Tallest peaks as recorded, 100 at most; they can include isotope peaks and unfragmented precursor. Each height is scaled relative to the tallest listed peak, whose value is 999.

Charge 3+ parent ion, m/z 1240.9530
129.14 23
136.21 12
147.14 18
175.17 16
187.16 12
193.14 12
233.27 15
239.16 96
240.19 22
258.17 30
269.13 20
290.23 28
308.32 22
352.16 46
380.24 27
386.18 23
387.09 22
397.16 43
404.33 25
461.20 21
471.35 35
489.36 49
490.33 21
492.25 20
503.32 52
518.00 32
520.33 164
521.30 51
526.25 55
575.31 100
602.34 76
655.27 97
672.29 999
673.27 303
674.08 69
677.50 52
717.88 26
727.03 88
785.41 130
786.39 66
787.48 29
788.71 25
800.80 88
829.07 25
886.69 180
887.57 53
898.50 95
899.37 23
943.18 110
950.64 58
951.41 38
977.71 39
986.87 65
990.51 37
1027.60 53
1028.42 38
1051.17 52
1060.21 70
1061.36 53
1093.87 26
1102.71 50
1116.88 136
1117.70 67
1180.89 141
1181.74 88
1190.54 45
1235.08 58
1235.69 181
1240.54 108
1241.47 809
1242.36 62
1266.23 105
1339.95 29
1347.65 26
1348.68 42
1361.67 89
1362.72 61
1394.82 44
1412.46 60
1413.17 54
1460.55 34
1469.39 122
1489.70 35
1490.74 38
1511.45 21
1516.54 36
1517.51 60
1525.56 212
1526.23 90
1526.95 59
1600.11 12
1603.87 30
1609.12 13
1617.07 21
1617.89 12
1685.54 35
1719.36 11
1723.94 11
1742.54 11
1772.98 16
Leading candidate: HTIHIGKEGQHDVFGDISFLQGNYELLPGNQEK
P(correct): 99%
PTMs: none; Error: +1.1 ppm; Share of listed intensity explained: 51%; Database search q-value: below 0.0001; Protein: Cdc42 effector protein 3 (CDC42EP3, Q9UKI2); Protein positions: 40-72; Protein's organism: Homo sapiens; Neutral mass: 3719.837 Da; Order taken from the database: H1-T2, G6-D12, F14-G15, S18-F19, G22-N23, G29-N30, Q31-E32
Peak labels:
y6+ 672.29
y6+ M+1 673.27
b27++ 1525.56
b16++ 886.69
b21++ 1180.89
b20++ 1116.88
y7+ 785.41
b17++ 943.18
b23++ 1266.23
y5+ 575.31
y6-NH3+ 655.27
b2+ 239.16
y8+ 898.50
y12+ 1361.67
b13++ 727.03
b5+ 602.34
b19++ 1060.21
y7+ M+1 786.39
y12+ M+1 1362.72
y9+ 1027.60
b12++ 677.50
b4+ 489.36
b3+ 352.16
y10+ 1190.54
y9+ M+1 1028.42
y13+ M+1 1490.74
y13+ 1489.70
y30++ 1685.54
y2-H2O+ 258.17
b24++ 1347.65
b15++ 829.07
y3+ 404.33
y8+ M+1 899.37
y1-H2O+ 129.14
y3-H2O+ 386.18
b4+ M+1 490.33
y1+ 147.14

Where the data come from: Sample organism: Homo sapiens. GFP-Trap pull-down from transfected HEK cell lysates, on-bead trypsin/LysC digestion, C18 StageTip desalting; nanoLC C18 50 cm, 100 min gradient, Orbitrap Fusion with HCD and ion-trap MS/MS; Sequest HT/Proteome Discoverer search results (.msf). Sample conditions: strain: HEK; material: cell lysate; extract: GFP-Trap immunoprecipitation, on-bead trypsin/LysC digest; time: 2 days after transfection. Protease used: trypsin. MS2 spectra: HCD, acquired on Orbitrap Fusion. Fragment m/z values are accurate only to about 0.5.